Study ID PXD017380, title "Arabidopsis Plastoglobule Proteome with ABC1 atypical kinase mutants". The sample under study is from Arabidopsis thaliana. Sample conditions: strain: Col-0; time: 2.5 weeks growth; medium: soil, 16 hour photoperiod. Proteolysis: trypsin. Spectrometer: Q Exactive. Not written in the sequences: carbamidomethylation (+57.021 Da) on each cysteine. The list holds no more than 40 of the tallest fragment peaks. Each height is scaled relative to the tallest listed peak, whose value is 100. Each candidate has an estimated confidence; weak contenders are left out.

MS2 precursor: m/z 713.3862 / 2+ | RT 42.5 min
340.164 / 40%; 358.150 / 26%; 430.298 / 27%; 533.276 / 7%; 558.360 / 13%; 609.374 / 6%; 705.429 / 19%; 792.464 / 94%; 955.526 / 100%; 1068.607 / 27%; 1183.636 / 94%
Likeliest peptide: EIDLYSFQGLLK
Confidence: 0.99
Theoretical neutral mass: 1424.7551 Da | Mass error: +1.9 ppm | Share of listed intensity explained: 82% | Backbone bonds with an ion: 7 of 11 | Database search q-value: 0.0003
Peak identities:
340.164 / 40% n/a; 358.150 / 26% n/a; 430.298 / 27% y4; 533.276 / 7% n/a; 558.360 / 13% y5; 609.374 / 6% n/a; 705.429 / 19% y6; 792.464 / 94% y7; 955.526 / 100% y8; 1068.607 / 27% y9; 1183.636 / 94% y10